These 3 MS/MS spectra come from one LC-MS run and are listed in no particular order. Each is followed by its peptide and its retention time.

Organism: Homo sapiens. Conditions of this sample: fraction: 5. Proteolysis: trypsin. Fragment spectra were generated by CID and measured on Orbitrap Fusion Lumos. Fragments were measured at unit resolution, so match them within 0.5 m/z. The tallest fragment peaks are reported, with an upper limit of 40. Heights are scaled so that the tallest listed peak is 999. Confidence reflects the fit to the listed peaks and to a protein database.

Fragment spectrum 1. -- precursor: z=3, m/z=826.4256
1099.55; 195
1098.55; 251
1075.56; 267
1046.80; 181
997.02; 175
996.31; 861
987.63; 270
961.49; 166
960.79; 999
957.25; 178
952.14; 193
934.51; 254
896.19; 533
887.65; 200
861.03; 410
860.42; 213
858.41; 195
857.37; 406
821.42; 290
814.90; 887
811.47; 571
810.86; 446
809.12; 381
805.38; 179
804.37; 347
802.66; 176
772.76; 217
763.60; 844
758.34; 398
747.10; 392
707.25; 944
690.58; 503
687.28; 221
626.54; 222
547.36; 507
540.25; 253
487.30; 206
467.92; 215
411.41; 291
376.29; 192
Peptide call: (ac)-TANGTAEAVQIQFGLINC(cam)GNK(tmt) - very strong
Fragment matches: y1 = 376.29, y3 = 547.36, y4 = 707.25, y5 = 821.42, y5++ = 411.41, y6 = 934.51, y6++ = 467.92, y9++ = 626.54, y10++ = 690.58, y11++ = 747.10, y12++ = 810.86, y13++ = 860.42, y14++ = 896.19, y15++ = 960.79, y16++ = 996.31, y17++ = 1046.80, y18++ = 1075.56, b5 = 487.30, b7 = 687.28, b8 = 758.34, b9 = 857.37, b11 = 1098.55, b15++ = 772.76, y5-NH3 = 804.37, b6-H2O = 540.25, b15-H2O++ = 763.60, y5-NH3 iso1 = 805.38, b9 iso1 = 858.41, b11 iso1 = 1099.55
Recorded at 117.2 min

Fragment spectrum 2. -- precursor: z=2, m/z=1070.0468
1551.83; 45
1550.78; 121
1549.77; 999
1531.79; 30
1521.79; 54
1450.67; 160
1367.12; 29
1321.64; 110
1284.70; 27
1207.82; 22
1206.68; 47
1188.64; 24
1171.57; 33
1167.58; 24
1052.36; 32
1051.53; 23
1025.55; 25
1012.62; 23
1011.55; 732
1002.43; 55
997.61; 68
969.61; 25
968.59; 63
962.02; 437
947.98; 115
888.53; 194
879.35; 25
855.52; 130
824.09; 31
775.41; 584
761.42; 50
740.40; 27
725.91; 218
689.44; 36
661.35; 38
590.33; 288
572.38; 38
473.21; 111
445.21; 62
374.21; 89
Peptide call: (tmt)-YFSLDLTHDEVPEFVV - very strong
Fragment matches: y5 = 590.33, y6 = 689.44, y10 = 1171.57, y11 = 1284.70, b4 = 740.40, b5 = 855.52, b6 = 968.59, b8 = 1206.68, b9 = 1321.64, b9++ = 661.35, b10 = 1450.67, b10++ = 725.91, b11 = 1549.77, b11++ = 775.41, b12++ = 824.09, b13++ = 888.53, b14++ = 962.02, b15++ = 1011.55, y5-H2O = 572.38, b7-H2O = 1051.53, b8-H2O = 1188.64, b11-H2O = 1531.79, a11 = 1521.79, b6 iso1 = 969.61, b8 iso1 = 1207.82, b11 iso1 = 1550.78
Recorded at 150.3 min

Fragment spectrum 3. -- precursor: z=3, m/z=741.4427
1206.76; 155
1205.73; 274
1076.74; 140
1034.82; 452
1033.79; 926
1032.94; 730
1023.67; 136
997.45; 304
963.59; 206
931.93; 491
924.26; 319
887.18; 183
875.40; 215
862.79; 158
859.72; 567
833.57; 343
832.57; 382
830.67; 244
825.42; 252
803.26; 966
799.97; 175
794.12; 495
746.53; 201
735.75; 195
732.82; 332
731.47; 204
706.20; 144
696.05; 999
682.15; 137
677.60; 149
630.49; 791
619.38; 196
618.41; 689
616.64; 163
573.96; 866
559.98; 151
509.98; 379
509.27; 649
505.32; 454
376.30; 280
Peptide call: (tmt)-MLAK(tmt)DELMTILEK(tmt) - very strong
Fragment matches: y1 = 376.30, y2 = 505.32, y3 = 618.41, y4 = 731.47, y5 = 832.57, y6 = 963.59, y7 = 1076.74, y8 = 1205.73, y10+++ = 559.98, y11++ = 875.40, y12++ = 931.93, b5++ = 509.27, b6++ = 573.96, b7++ = 630.49, b8++ = 696.05, b9++ = 746.53, b10++ = 803.26, b11++ = 859.72, b12++ = 924.26, y10-H2O++ = 830.67, b10-H2O++ = 794.12, parent-H2O+++ = 735.75, y3 iso1 = 619.38, y8 iso1 = 1206.76
Recorded at 134.6 min